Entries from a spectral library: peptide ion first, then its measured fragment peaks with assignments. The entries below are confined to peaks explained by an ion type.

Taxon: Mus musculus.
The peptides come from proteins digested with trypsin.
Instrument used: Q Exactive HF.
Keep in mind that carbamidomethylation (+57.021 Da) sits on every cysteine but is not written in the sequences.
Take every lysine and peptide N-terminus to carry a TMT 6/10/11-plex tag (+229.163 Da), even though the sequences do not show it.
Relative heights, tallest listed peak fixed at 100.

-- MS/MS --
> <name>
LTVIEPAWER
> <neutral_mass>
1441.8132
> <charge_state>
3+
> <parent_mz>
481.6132
m/z | RA | Annotation
----- | ----- | -----
444.3018 | 100 | b2
543.3705 | 89 | b3
658.3311 | 60 | y5
175.1190 | 40 | y1
159.0917 | 35 | W immonium
561.2781 | 34 | y4
343.2540 | 33 | b1
515.3756 | 30 | a3
102.0554 | 29 | E immonium
656.4547 | 24 | b4
230.1702 | 23 | intact tag
490.2409 | 23 | y3
525.3600 | 19 | b3-H2O
426.2911 | 18 | b2-H2O
141.1022 | 16 | internal-PA-CO
169.0972 | 13 | internal-PA
315.2592 | 13 | a1
304.1613 | 10 | y2
416.3071 | 9 | a2
473.2143 | 9 | y3-NH3
258.1237 | 9 | internal-AW
287.1349 | 8 | y2-NH3
769.3628 | 7 | y6-H2O
316.1291 | 6 | internal-WE
355.1771 | 6 | internal-PAW
158.0925 | 6 | y1-NH3
641.3044 | 6 | y5-NH3
785.4977 | 6 | b5
628.4601 | 6 | a4
230.1288 | 6 | internal-AW-CO
329.6688 | 5 | y5^2
484.2191 | 4 | internal-EPAW
112.0873 | 4 | R-NH3 immonium
787.3736 | 4 | y6
288.1341 | 3 | internal-WE-CO
544.2516 | 3 | y4-NH3
243.1338 | 2 | internal-IE
757.5020 | 2 | a5
387.1661 | 2 | internal-AWE
157.1085 | 2 | y1-H2O
Est. probability: 99%